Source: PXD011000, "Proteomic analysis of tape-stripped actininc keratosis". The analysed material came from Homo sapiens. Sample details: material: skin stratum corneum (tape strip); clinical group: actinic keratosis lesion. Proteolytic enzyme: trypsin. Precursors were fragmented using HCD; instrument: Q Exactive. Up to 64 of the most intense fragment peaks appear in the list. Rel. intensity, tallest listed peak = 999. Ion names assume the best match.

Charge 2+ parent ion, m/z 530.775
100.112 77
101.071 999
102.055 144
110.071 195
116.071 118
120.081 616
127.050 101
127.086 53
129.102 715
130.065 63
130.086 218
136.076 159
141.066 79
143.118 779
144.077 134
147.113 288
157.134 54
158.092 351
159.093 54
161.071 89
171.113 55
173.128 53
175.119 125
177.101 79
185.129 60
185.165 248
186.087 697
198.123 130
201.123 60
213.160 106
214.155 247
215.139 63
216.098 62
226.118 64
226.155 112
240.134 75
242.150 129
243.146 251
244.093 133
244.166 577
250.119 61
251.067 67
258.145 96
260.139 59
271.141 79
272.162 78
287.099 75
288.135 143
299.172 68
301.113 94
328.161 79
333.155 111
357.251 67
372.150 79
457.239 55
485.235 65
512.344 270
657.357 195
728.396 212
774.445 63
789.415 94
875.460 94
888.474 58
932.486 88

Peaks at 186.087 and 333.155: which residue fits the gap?
Taking the difference yields 147.068, in agreement with phenylalanine (F), residue mass 147.068.

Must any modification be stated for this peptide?
The answer is yes: carbamidomethylation on the N-terminus.

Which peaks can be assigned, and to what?
101.071: a1
120.081: immonium F
129.102: y1-18
130.086: y1-17
147.113: y1
158.092: a2
186.087: b2
214.155: QI-28 internal
216.098: DQ-28 internal
226.155: y2-18
242.150: QI internal
244.093: DQ internal
244.166: y2
301.113: GDQ internal
333.155: b3
357.251: y3
372.150: AGDQ internal
657.357: y6
728.396: y7
875.460: y8
932.486: y9

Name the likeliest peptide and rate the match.
(cam)-AGFAGDQIPK
Certainty: 0.85

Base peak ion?
The m/z 101.071 peak is a1, meaning the first residue (A), charge 1+, minus CO.

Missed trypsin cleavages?
No missed sites.

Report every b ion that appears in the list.
b2 and b3.

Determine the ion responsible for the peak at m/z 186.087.
For m/z 186.087, the assignment is b2: the first 2 residues (AG), charge 1+.